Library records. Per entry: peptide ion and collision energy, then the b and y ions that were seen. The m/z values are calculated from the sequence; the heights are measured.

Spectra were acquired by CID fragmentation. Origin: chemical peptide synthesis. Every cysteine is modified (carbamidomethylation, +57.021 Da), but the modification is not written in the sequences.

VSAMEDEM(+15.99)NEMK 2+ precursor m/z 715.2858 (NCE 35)
(258.145,7) (b3)
(278.153,12) (y2)
(389.185,14) (b4)
(407.196,6) (y3)
(456.676,2) (y7^2)
(518.228,13) (b5)
(521.239,24) (y4)
(586.717,27) (y9^2)
(622.236,80) (y10^2)
(633.255,14) (b6)
(665.752,24) (y11^2)
(668.274,27) (y5)
(762.297,7) (b7)
(797.317,29) (y6)
(909.333,9) (b8)
(912.344,91) (y7)
(1023.376,14) (b9)
(1041.386,100) (y8)
(1152.418,18) (b10)
(1172.427,42) (y9)
(1243.464,24) (y10)
(1283.459,16) (b11)
(1330.496,5) (y11)

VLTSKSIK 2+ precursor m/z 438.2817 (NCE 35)
(147.113,6) (y1)
(213.160,20) (b2)
(260.197,2) (y2)
(314.207,4) (b3)
(332.205,17) (y6^2)
(347.229,5) (y3)
(365.229,1) (b7^2)
(388.747,17) (y7^2)
(401.239,4) (b4)
(475.324,3) (y4)
(529.334,2) (b5)
(562.356,10) (y5)
(616.366,2) (b6)
(663.404,100) (y6)
(729.451,13) (b7)
(776.488,5) (y7)

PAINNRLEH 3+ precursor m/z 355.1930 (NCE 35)
(156.077,24) (y1)
(169.097,10) (b2)
(199.605,2) (y3^2)
(277.656,1) (y4^2)
(282.181,2) (b3)
(285.119,3) (y2)
(333.688,8) (b6^2)
(334.677,3) (y5^2)
(390.230,4) (b7^2)
(391.699,11) (y6^2)
(396.224,1) (b4)
(398.203,5) (y3)
(448.241,52) (y7^2)
(454.751,22) (b8^2)
(483.759,100) (y8^2)
(554.305,1) (y4)
(668.347,2) (y5)
(782.390,2) (y6)

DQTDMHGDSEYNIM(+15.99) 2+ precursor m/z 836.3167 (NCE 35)
(244.093,1) (b2)
(279.137,19) (y2)
(345.140,2) (b3)
(393.180,16) (y3)
(460.167,4) (b4)
(556.244,27) (y4)
(558.699,1) (b10^2)
(591.208,3) (b5)
(640.230,4) (b11^2)
(685.286,5) (y5)
(697.252,61) (b12^2)
(714.774,11) (y12^2)
(728.267,9) (b6)
(753.794,100) (b13^2)
(772.318,29) (y6)
(778.803,3) (y13^2)
(785.288,2) (b7)
(900.315,17) (b8)
(944.367,5) (y8)
(987.347,12) (b9)
(1081.426,8) (y9)
(1116.390,47) (b10)
(1212.466,8) (y10)
(1279.453,56) (b11)
(1327.493,6) (y11)
(1393.496,60) (b12)
(1428.541,6) (y12)
(1506.580,90) (b13)

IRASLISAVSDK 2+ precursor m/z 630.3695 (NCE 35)
(262.140,17) (y2)
(270.192,6) (b2)
(341.230,3) (b3)
(349.172,51) (y3)
(371.235,3) (b7^2)
(406.753,5) (b8^2)
(416.742,2) (y8^2)
(428.262,4) (b4)
(448.240,19) (y4)
(456.287,3) (b9^2)
(460.258,2) (y9^2)
(495.777,2) (y10^2)
(499.803,4) (b10^2)
(519.277,14) (y5)
(541.346,18) (b5)
(557.317,4) (b11^2)
(573.828,9) (y11^2)
(606.309,42) (y6)
(654.430,43) (b6)
(719.393,12) (y7)
(741.462,24) (b7)
(812.499,60) (b8)
(832.477,6) (y8)
(911.567,100) (b9)
(919.509,6) (y9)
(990.547,27) (y10)
(998.599,42) (b10)
(1113.626,80) (b11)

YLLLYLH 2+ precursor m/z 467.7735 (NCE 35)
(156.077,1) (y1)
(269.161,2) (y2)
(277.155,48) (b2)
(329.700,2) (y5^2)
(390.239,15) (b3)
(432.224,14) (y3)
(503.323,6) (b4)
(545.308,26) (y4)
(658.392,100) (y5)
(666.386,1) (b5)
(771.476,3) (y6)

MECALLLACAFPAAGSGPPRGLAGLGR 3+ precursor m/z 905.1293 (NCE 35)
(345.224,1) (y3)
(421.121,2) (b3)
(492.158,2) (b4)
(497.301,2) (y10^2)
(525.812,2) (y11^2)
(569.328,3) (y12^2)
(597.839,3) (y13^2)
(605.242,7) (b5)
(633.357,1) (y14^2)
(643.389,2) (y7)
(668.876,1) (y15^2)
(717.402,51) (y16^2)
(718.326,20) (b6)
(790.936,38) (y17^2)
(826.455,26) (y18^2)
(831.410,21) (b7)
(896.542,2) (y9)
(941.989,100) (y20^2)
(998.531,68) (y21^2)
(1055.073,42) (y22^2)
(1062.478,7) (b9)
(1111.615,13) (y23^2)
(1133.515,9) (b10)
(1147.134,9) (y24^2)
(1227.149,10) (y25^2)
(1280.584,10) (b11)

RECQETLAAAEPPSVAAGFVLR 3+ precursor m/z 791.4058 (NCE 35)
(387.271,1) (y3)
(494.729,6) (b8^2)
(508.798,1) (y10^2)
(530.248,17) (b9^2)
(534.340,2) (y4)
(557.324,100) (y11^2)
(565.767,24) (b10^2)
(591.361,3) (y5)
(621.846,13) (y12^2)
(630.288,42) (b11^2)
(657.364,2) (y13^2)
(662.398,2) (y6)
(678.814,3) (b12^2)
(692.883,1) (y14^2)
(703.283,2) (b5)
(727.341,2) (b13^2)
(728.401,6) (y15^2)
(733.436,5) (y7)
(770.857,5) (b14^2)
(784.943,2) (y16^2)
(820.391,4) (b15^2)
(832.504,2) (y8)
(855.909,4) (b16^2)
(891.428,5) (b17^2)
(917.415,3) (b7)
(919.536,2) (y9)
(988.452,6) (b8)
(993.473,5) (b19^2)
(1016.589,4) (y10)
(1043.007,2) (b20^2)
(1044.033,1) (y20^2)
(1059.489,6) (b9)
(1099.549,2) (b21^2)
(1113.641,48) (y11)
(1130.526,5) (b10)
(1242.684,5) (y12)
(1259.568,29) (b11)
(1313.721,2) (y13)

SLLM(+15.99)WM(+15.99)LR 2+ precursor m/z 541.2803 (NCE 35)
(175.119,4) (y1)
(201.123,11) (b2)
(288.203,8) (y2)
(314.207,8) (b3)
(384.680,4) (y5^2)
(435.238,9) (y3)
(441.222,100) (y6^2)
(461.243,16) (b4)
(497.764,15) (y7^2)
(621.318,28) (y4)
(647.322,5) (b5)
(768.353,30) (y5)
(794.358,6) (b6)
(881.437,23) (y6)
(907.442,8) (b7)

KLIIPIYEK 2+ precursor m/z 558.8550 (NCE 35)
(242.186,10) (b2)
(276.155,3) (y2)
(339.749,1) (b6^2)
(355.270,12) (b3)
(439.219,8) (y3)
(468.354,32) (b4)
(649.356,84) (y5)
(678.491,6) (b6)
(762.440,44) (y6)
(841.555,6) (b7)
(875.524,100) (y7)
(970.597,11) (b8)
(988.608,85) (y8)